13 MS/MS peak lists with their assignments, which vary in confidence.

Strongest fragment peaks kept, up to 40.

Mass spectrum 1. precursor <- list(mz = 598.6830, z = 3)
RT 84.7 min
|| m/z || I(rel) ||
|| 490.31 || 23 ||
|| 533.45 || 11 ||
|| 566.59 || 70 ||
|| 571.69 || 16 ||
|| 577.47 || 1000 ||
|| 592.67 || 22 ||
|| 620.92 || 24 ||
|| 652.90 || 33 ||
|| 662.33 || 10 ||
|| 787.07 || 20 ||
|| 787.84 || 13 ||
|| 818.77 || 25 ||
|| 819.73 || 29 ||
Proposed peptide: [TMT6plex]-AVVK[TMT6plex]M[Oxidation]EGDNK[TMT6plex]
Chance of being right: 0.60
Precursor neutral mass: 1793.027 Da
Fragment matches: {"b8++": 652.90, "y2": 490.31}

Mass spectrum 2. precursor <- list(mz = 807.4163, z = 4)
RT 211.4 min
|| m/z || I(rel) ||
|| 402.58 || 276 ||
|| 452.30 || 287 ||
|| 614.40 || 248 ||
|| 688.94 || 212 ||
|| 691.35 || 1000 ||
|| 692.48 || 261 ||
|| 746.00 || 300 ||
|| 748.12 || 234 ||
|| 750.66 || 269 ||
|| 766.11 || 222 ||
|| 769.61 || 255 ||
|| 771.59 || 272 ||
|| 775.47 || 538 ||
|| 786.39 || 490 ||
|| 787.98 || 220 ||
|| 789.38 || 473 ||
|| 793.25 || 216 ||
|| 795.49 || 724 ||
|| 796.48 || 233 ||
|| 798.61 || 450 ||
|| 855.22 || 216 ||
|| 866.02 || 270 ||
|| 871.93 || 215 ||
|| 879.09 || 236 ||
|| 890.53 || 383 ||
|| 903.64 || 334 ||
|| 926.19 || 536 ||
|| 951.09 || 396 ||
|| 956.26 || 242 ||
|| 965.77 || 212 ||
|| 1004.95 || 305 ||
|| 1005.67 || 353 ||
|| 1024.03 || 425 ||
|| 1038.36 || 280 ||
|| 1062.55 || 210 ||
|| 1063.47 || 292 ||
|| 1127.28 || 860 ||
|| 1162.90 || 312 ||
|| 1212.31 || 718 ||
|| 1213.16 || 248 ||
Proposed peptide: [TMT6plex]-SFNLIVAEDGTAAVHFEHSWGDGVAVLR
Chance of being right: 0.90
Protein: Carnitine O-palmitoyltransferase 2, mitochondrial (Cpt2, P18886)
Precursor neutral mass: 3225.636 Da
Order not fixed by the main ion series: S1-L4, G10-T11, V14-W20, G21-D22, G23-R28
Fragment matches: {"b4": 691.35, "y21++": 1127.28, "y23++": 1212.31, "y22+++": 775.47, "y17++": 926.19, "y8": 786.39, "y16++": 890.53, "b6": 903.64, "y22++": 1162.90, "y19++": 1004.95, "b6++": 452.30, "b4 13C": 692.48, "y6": 614.40, "y15++": 855.22, "b22+++": 871.93, "b11++": 688.94, "y20++": 1062.55}

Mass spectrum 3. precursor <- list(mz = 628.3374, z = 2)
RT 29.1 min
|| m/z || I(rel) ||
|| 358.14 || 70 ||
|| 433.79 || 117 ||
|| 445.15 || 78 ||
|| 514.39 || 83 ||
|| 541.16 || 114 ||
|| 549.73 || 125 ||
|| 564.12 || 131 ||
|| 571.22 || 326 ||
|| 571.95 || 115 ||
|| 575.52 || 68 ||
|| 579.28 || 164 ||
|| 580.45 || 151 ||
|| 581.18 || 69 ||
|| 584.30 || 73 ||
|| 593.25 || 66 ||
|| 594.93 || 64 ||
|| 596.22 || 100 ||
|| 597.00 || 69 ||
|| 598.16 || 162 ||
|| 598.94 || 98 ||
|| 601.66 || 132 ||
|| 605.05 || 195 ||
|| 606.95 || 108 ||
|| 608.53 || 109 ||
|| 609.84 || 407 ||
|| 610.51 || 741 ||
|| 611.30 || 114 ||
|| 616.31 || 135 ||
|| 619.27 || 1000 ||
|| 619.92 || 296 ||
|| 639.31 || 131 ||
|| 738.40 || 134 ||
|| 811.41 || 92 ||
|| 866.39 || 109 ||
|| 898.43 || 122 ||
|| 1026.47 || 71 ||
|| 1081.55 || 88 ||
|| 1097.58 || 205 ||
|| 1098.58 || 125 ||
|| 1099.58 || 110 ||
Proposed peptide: [TMT6plex]-QSGHVQSQR
Chance of being right: 0.98
Precursor neutral mass: 1254.660 Da
Order not fixed by the main ion series: G3-H4, S7-Q8
Fragment matches: {"parent-H2O++": 619.27, "b5": 738.40, "b4": 639.31, "y8": 898.43, "b6++": 433.79, "b6": 866.39, "y7": 811.41, "b8": 1081.55, "b2": 445.15, "b1": 358.14}

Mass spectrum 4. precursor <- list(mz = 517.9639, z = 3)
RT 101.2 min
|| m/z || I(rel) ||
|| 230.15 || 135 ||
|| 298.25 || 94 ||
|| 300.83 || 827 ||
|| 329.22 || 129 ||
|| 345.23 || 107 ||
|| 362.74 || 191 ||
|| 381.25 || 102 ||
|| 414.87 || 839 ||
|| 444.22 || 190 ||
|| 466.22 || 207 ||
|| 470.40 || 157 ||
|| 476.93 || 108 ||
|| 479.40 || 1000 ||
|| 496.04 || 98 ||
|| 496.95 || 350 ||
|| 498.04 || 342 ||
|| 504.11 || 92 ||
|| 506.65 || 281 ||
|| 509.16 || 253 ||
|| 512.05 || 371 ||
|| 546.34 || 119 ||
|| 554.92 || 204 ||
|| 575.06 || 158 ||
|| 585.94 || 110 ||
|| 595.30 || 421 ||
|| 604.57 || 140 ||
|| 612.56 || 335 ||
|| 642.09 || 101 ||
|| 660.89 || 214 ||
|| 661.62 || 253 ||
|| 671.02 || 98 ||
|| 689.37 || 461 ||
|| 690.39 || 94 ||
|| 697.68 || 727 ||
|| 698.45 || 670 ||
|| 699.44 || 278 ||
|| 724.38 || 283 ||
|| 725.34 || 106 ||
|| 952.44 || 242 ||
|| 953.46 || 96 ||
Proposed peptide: [TMT6plex]-VHEELDRVIGR
Chance of being right: 0.75
Other candidates: [TMT6plex]-VHEEIDRVIGR, 0.25
Precursor neutral mass: 1550.870 Da
Fragment matches, assuming the first: {"y8++": 479.40, "y7++": 414.87, "y5++": 300.83, "b10++": 689.37, "b3": 595.30, "parent-H2O+++": 512.05, "y10++": 612.56, "b4": 724.38, "b6": 952.44, "b9++": 660.89, "b2": 466.22, "b7++": 554.92, "b4++": 362.74, "y4": 444.22, "y8-H2O++": 470.40, "b8++": 604.57, "b1": 329.22, "b6++": 476.93, "y3": 345.23, "b4 13C": 725.34, "b6 13C": 953.46, "b3++": 298.25}

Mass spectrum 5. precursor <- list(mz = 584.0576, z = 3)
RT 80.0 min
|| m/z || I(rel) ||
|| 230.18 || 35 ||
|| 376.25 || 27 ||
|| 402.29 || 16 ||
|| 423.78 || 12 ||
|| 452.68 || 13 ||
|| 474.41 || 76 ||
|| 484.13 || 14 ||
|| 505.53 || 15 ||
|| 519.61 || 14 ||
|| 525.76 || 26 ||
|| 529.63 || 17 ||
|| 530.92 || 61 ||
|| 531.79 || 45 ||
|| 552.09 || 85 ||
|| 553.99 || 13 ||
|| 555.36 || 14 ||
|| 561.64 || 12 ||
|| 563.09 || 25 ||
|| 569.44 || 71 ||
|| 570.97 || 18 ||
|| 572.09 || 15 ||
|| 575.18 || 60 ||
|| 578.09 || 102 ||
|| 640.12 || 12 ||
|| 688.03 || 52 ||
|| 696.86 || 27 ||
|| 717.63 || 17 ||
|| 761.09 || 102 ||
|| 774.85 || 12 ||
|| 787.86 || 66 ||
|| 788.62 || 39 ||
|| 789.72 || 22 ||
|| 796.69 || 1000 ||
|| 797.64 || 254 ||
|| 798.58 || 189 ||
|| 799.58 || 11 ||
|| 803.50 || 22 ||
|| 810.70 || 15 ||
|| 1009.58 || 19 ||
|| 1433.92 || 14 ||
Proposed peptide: [TMT6plex]-K[TMT6plex]SETLK[TMT6plex]K[TMT6plex]
Chance of being right: 0.90
Protein: Alanine--tRNA ligase, cytoplasmic (Aars1, P50475)
Precursor neutral mass: 1749.151 Da
Order not fixed by the main ion series: K1-E3, T4-K6
Fragment matches: {"parent-H2O+++": 578.09, "y4++": 474.41, "b6++": 688.03, "y1": 376.25, "b3": 803.50}

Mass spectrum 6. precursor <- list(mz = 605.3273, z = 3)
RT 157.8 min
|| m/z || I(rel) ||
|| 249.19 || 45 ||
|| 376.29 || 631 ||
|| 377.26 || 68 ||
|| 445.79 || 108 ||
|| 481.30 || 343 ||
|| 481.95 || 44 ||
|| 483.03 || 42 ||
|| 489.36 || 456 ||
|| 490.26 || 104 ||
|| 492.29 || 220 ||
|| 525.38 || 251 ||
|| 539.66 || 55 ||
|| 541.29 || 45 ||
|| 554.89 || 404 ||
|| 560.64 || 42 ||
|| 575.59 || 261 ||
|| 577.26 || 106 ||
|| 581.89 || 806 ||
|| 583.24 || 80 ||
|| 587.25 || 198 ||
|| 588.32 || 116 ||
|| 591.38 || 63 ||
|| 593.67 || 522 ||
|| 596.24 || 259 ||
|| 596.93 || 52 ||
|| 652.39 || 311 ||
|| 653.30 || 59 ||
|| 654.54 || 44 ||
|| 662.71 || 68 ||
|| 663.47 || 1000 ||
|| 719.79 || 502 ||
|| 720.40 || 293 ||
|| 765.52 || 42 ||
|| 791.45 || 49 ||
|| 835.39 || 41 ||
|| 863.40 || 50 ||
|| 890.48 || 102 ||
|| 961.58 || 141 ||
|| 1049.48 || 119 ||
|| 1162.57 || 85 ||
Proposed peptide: [TMT6plex]-NDFEQGELYLK[TMT6plex]
Chance of being right: 0.99
Protein: Serine beta-lactamase-like protein LACTB, mitochondrial (Lactb, D3ZFJ6)
Precursor neutral mass: 1812.960 Da
Order not fixed by the main ion series: N1-Q5, G6-E7
Fragment matches: {"b9++": 663.47, "b8++": 581.89, "y1": 376.29, "b10++": 719.79, "y2": 489.36, "y3": 652.39, "y8-NH3++ or y8-H2O++": 596.24, "b7++": 525.38, "b7": 1049.48, "y2 13C": 490.26, "b8": 1162.57, "y1 13C": 377.26, "y3 13C": 653.30, "b5": 863.40, "y4": 765.52}

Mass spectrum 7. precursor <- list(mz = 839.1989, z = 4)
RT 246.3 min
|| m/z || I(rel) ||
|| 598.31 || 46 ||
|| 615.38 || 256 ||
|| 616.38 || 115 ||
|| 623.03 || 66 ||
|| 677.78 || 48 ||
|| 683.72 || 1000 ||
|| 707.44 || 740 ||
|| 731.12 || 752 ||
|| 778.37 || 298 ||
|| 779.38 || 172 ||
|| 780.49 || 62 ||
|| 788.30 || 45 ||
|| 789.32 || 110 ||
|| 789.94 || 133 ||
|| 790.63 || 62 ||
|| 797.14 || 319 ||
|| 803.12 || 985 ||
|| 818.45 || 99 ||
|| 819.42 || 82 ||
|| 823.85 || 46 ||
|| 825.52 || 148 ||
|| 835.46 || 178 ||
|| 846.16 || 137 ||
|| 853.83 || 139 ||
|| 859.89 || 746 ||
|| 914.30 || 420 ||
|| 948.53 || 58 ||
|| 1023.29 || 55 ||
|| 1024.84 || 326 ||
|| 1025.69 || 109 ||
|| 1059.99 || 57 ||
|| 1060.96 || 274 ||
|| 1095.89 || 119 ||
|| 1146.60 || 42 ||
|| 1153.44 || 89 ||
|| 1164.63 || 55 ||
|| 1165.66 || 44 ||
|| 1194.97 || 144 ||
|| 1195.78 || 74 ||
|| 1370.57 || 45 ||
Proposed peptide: [TMT6plex]-IAPSFAVESMEDALK[TMT6plex]AADTIGYPVMIR
Chance of being right: 0.90
Protein: Carbamoyl-phosphate synthase [ammonia], mitochondrial (Cps1, P07756)
Precursor neutral mass: 3352.766 Da
Order not fixed by the main ion series: I1-A13, P23-R27
Fragment matches: {"b15++": 1024.84, "y6": 778.37, "y5": 615.38, "y7": 835.46, "y6 13C": 779.38, "b14++": 846.16, "b17++": 1095.89, "y5 13C": 616.38, "b13++": 789.32, "y7-NH3": 818.45, "b18++": 1153.44, "y8": 948.53, "b16++": 1059.99, "y10": 1164.63, "y10 13C": 1165.66}

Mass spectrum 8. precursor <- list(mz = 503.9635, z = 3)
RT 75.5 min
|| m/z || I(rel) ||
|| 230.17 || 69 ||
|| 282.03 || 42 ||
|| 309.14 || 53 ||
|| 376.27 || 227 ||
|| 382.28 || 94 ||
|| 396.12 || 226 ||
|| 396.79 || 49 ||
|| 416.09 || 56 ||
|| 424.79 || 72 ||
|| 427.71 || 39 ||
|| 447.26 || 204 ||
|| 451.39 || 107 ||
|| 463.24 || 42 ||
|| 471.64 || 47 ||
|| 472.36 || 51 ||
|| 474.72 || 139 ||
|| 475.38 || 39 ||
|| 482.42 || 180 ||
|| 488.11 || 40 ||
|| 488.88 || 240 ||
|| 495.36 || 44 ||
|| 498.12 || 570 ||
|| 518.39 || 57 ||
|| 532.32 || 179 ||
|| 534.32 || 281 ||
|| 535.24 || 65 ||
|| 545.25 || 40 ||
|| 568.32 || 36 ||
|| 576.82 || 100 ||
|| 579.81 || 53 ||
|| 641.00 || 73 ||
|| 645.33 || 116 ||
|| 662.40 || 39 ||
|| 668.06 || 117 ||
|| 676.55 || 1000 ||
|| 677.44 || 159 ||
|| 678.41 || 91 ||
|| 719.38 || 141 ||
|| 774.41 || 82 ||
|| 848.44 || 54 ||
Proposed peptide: [TMT6plex]-RYIEGQSAK[TMT6plex]
Chance of being right: 0.99
Precursor neutral mass: 1508.869 Da
Order not fixed by the main ion series: R1-E4, G5-Q6
Fragment matches: {"parent-H2O+++": 498.12, "y3": 534.32, "b6++": 488.88, "y1": 376.27, "b4++": 396.12, "y2": 447.26, "b7++ or b2-NH3": 532.32, "y5": 719.38, "b3-NH3 or y4-NH3": 645.33, "y3 13C": 535.24}

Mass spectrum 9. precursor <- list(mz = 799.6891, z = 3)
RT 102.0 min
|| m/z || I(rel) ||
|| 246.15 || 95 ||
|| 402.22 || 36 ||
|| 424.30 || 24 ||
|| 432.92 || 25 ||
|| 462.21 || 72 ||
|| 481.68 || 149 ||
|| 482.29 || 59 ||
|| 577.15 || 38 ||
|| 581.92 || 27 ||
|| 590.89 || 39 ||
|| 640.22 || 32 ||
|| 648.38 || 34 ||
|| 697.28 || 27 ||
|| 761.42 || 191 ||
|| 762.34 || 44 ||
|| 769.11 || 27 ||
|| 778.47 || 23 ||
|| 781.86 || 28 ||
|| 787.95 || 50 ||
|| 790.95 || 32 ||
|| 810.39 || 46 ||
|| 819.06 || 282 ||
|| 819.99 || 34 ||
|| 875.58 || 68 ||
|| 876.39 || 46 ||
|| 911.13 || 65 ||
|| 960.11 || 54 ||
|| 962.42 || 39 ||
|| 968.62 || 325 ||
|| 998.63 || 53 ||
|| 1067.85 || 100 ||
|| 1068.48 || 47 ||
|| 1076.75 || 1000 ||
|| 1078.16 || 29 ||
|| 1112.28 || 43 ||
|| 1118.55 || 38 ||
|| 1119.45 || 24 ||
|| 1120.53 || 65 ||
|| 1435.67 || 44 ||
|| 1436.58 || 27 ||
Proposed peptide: [TMT6plex]-GDRC[Carbamidomethyl]EDMSVNQDLADTDAR
Chance of being right: 0.99
Protein: Annexin A1 (Anxa1, P07150)
Precursor neutral mass: 2396.045 Da
Order not fixed by the main ion series: G1-D2, R3-E5, M7-S8, Q11-D12, T16-D17, A18-R19
Fragment matches: {"b17++": 1076.75, "b15++": 968.62, "b12++": 819.06, "y7": 761.42, "b6++": 481.68, "b17-H2O++ or b17-NH3++": 1067.85, "y2": 246.15, "y4": 462.21, "b13++": 875.58, "b14++": 911.13, "y17++": 998.63, "y7 13C": 762.34, "y13": 1435.67, "b6": 962.42, "b8++": 590.89, "y10": 1118.55, "y5": 577.15, "b2": 402.22, "y6": 648.38, "b9++": 640.22, "y13 13C": 1436.58, "b10++": 697.28, "b5++": 424.30, "y10 13C": 1119.45}

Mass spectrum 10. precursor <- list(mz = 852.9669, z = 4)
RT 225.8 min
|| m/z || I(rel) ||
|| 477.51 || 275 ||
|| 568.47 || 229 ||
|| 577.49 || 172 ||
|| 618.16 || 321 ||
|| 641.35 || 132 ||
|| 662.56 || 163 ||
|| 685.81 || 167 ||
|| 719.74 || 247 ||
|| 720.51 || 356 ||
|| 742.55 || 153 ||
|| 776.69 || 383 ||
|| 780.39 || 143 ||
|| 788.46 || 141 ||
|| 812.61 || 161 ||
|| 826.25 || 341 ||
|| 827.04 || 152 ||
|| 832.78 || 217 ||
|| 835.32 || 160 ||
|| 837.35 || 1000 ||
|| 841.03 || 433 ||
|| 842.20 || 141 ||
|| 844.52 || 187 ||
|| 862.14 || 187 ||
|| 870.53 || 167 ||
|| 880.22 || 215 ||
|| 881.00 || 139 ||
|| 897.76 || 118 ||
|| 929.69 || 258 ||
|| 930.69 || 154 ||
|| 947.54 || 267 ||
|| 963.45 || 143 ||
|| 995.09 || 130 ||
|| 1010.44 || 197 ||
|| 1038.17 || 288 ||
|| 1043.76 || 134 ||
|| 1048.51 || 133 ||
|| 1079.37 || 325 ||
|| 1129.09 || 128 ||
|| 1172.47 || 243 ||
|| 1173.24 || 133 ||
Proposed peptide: [TMT6plex]-AFLTGPHISVADLVAITELM[Oxidation]HPVSAGC[Carbamidomethyl]K[TMT6plex]
Chance of being right: 0.90
Protein: glutathione transferase (Gstt3, A0A8I6GKZ0)
Precursor neutral mass: 3407.838 Da
Order not fixed by the main ion series: A1-T4, P6-H7, D12-L13, I16-H21, P22-K28
Fragment matches: {"b13++": 776.69, "b14++": 826.25, "y18++": 1079.37, "b7++": 477.51, "y7": 947.54, "y15++ or y7-H2O": 929.69, "y20++": 1172.47, "y14++": 880.22, "y13++": 844.52, "b9++": 577.49, "b4": 662.56, "y17++": 1043.76, "y19++": 1129.09, "y23+++": 897.76}

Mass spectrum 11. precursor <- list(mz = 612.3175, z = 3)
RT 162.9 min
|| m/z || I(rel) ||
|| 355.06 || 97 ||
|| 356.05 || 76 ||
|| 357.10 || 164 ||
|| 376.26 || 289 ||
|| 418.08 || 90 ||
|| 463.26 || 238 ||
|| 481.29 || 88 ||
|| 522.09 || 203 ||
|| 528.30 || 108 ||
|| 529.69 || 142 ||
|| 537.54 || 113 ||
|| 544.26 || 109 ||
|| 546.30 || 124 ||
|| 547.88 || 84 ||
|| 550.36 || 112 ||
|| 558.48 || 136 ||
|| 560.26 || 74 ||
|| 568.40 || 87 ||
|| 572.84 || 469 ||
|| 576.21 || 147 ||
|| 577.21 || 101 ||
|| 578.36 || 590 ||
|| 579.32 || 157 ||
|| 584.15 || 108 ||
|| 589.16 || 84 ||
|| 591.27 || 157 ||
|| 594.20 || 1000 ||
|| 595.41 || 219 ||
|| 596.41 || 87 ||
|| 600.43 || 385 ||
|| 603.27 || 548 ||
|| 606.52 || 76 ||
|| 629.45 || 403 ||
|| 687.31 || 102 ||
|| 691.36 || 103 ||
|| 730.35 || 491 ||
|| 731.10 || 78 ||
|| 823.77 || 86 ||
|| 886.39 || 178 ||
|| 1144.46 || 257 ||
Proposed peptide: [Acetyl]-M[Oxidation]EVQALREELDSK[TMT6plex]
Chance of being right: 0.99
Protein: Vacuolar ATPase assembly protein VMA22 (Ccdc115, F7FFC1)
Precursor neutral mass: 1833.931 Da
Order not fixed by the main ion series: E2-V3, A5-R7
Fragment matches: {"y3": 578.36, "b6 or b12++": 730.35, "b9++": 572.84, "b10++": 629.45, "y1": 376.26, "b9": 1144.46, "y2": 463.26, "b7": 886.39, "y3 13C": 579.32, "b4": 546.30, "b4-H2O": 528.30, "y4": 691.36, "b11++": 687.31, "b3": 418.08, "y12++": 823.77, "parent-H2O+++": 606.52, "y3-H2O": 560.26}

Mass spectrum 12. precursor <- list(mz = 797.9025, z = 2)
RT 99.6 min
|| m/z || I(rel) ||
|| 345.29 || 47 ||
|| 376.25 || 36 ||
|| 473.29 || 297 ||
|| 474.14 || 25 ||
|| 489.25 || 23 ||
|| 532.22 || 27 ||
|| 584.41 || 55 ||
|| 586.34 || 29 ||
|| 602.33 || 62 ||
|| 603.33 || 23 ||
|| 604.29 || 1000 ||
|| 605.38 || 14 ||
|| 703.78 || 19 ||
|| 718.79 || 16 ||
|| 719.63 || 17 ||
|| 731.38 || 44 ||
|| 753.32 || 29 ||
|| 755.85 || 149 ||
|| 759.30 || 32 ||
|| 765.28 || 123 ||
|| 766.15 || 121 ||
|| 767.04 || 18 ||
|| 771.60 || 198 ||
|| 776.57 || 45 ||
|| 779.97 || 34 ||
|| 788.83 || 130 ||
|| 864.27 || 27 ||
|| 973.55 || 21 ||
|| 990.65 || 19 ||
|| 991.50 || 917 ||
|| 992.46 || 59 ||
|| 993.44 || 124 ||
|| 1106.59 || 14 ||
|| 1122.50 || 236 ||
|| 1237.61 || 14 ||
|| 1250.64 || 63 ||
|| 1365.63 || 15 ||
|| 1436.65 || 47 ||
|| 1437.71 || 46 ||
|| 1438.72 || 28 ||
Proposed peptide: [TMT6plex]-DGSDPYEEPK[TMT6plex]
Chance of being right: 0.99
Protein: Ethanolamine-phosphate cytidylyltransferase (Pcyt2, O88637)
Precursor neutral mass: 1593.790 Da
Order not fixed by the main ion series: G2-S3, P5-Y6
Fragment matches: {"b4": 604.29, "y6": 991.50, "y2": 473.29, "b8": 1122.50, "parent-H2O++": 788.83, "b7": 993.44, "y9": 1250.64, "y3": 602.33, "y6 13C": 992.46, "y3-H2O": 584.41, "b1": 345.29, "y4": 731.38, "y1": 376.25, "b4-H2O": 586.34, "b6": 864.27, "y2 13C": 474.14, "b3": 489.25, "y3 13C": 603.33, "y6-H2O": 973.55, "b4 13C": 605.38, "y7": 1106.59}

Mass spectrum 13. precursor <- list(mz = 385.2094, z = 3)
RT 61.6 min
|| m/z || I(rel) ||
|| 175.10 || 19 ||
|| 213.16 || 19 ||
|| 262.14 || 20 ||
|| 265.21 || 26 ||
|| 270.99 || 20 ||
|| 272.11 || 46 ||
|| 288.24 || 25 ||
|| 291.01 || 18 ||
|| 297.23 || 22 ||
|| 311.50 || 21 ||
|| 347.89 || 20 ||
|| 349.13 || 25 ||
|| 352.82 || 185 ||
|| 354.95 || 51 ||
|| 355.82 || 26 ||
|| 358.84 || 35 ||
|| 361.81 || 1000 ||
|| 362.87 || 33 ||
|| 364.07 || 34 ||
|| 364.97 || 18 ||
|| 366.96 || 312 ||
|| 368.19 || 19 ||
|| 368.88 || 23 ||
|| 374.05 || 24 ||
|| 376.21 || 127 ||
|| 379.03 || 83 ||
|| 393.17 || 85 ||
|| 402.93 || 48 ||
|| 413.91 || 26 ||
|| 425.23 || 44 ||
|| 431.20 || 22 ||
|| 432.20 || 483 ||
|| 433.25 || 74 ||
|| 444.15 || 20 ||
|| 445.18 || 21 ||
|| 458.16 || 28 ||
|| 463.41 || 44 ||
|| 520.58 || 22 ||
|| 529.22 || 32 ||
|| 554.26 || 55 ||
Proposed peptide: [TMT6plex]-SDPAEHLR
Chance of being right: 0.99
Protein: Nucleotidyltransferase MB21D2 (Mb21d2, D4ACS3)
Precursor neutral mass: 1152.606 Da
Order not fixed by the main ion series: S1-D2
Fragment matches: {"y6++": 361.81, "b2": 432.20, "y6-H2O++": 352.82, "b2 13C": 433.25, "y4": 554.26, "y3": 425.23, "b3": 529.22, "y2": 288.24, "y1": 175.10}

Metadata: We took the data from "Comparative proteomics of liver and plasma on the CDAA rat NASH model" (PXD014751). Sample from Rattus norvegicus. Conditions of this sample: strain: Han Wistar (RjHan:WI); time: 12 weeks on diet; diet: CDAA and CSAA animals mixed in one TMT plex. Protease: trypsin. Acquisition: CID on Orbitrap Fusion Lumos. Fragment tolerance: 0.5 m/z.